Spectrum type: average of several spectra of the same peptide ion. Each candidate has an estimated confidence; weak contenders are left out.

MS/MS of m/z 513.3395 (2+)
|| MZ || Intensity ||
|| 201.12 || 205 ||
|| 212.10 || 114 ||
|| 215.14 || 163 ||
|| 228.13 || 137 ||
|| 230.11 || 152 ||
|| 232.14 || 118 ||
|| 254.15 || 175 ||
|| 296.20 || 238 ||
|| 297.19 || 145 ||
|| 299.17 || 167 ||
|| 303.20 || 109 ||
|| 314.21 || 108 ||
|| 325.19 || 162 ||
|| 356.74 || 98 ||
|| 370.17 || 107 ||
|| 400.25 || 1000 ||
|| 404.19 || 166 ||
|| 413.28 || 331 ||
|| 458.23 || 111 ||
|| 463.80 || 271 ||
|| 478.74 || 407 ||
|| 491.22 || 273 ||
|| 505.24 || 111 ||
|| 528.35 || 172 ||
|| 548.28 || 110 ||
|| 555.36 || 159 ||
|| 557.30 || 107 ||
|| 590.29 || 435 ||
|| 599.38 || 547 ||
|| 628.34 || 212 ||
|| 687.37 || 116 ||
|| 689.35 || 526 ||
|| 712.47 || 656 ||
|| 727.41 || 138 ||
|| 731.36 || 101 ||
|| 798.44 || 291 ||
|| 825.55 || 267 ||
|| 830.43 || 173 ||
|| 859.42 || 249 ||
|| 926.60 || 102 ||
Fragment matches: 303.20 = y3; 400.25 = y4; 528.35 = y5; 599.38 = y6; 712.47 = y7; 356.74 = y7++; 825.55 = y8; 413.28 = y8++; 926.60 = y9; 463.80 = y9++; 201.12 = b2; 314.21 = b3; 296.20 = b3-H2O; 215.14 = internal TI; 254.15 = internal PGV; 297.19 = internal AKP
Suggested sequence: VTIIAKPGVK (very strong)
Modifications: none | Monoisotopic mass: 1024.6645 Da | Cleavages seen: 7 of 9 | Order taken from the database: G8-K10

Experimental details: Species sampled: Zea mays. The data were collected using CID fragmentation.